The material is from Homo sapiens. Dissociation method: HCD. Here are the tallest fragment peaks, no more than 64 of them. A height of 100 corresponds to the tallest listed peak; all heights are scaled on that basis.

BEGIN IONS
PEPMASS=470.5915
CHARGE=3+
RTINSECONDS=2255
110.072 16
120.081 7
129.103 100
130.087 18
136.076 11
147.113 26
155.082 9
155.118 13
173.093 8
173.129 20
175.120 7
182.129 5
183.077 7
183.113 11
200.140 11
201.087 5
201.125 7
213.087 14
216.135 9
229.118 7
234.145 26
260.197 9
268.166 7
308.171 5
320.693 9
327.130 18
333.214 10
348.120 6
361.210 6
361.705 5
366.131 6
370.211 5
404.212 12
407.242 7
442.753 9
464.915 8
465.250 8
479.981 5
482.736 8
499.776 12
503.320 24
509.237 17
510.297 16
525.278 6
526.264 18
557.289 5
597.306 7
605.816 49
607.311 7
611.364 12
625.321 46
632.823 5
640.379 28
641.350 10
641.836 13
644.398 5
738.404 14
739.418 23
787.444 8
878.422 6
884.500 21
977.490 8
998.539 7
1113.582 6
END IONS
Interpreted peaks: 147.113 is y1; 234.145 is y2; 333.214 is y3; 503.320 is y5; 640.379 is y6; 320.693 is y6^2; 787.444 is y7; 884.500 is y8; 442.753 is y8^2; 998.539 is y9; 499.776 is y9^2; 557.289 is y10^2; 605.816 is y11^2; 404.212 is y11^3; 200.140 is b2; 526.264 is b5; 482.736 is b9^2; 129.103 is y1-18; 130.087 is y1-17; 216.135 is y2-18; 597.306 is y11-17^2; 632.823 is y12-17^2; 182.129 is b2-18; 183.113 is b2-17; 509.237 is b5-17; 464.915 is precursor-17^3; 213.087 is PD internal; 308.171 is HGI internal; 327.130 is PDN internal; 407.242 is HGIV internal; 110.072 is imm H; 120.081 is imm F; 465.250 is precursor-17^3 M+1
Ranking: {"KAPDNPFHGIVSK": "99%"}
Elemental formula: C64H100N18O18
Calculated mass: 1408.7463 Da
Intensity explained: 63%
Bonds covered: 11 of 12
Residues whose order the peaks leave open: K1-A2